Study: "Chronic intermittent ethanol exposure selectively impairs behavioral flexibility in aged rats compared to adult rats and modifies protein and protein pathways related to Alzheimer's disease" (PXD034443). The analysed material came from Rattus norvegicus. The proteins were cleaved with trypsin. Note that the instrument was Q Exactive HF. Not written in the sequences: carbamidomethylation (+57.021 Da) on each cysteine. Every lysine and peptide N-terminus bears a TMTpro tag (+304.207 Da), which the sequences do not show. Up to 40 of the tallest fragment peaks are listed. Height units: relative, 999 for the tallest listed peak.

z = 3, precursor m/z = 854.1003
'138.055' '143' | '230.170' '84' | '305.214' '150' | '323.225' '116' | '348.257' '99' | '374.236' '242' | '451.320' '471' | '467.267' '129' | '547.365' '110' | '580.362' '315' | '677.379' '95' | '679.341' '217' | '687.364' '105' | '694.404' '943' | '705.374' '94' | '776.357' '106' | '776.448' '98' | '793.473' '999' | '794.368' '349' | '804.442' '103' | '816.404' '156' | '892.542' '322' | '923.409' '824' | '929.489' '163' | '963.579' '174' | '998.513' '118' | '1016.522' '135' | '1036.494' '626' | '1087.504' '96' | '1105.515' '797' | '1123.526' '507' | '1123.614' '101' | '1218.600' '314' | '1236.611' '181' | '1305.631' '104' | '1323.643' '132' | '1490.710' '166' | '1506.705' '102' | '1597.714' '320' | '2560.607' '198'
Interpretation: CP[Oxidation]TDELSLSNCAVVNEK
Estimated confidence: leaning, 75%
Next best: none in contention
Neutral mass: 2559.279 Da
Marked peaks: 451.320 y1 | 580.362 y2 | 694.404 y3 | 793.473 y4 | 892.542 y5 | 963.579 y6 | 1123.614 y7 | 679.341 b3 | 794.368 b4 | 923.409 b5 | 1036.494 b6 | 1123.526 b7 | 1236.611 b8 | 1323.643 b9 | 1597.714 b11 | 677.379 y3-NH3 | 776.448 y4-NH3 | 776.357 b4-H2O | 1105.515 b7-H2O | 1218.600 b8-H2O | 1305.631 b9-H2O | 305.214 intact tag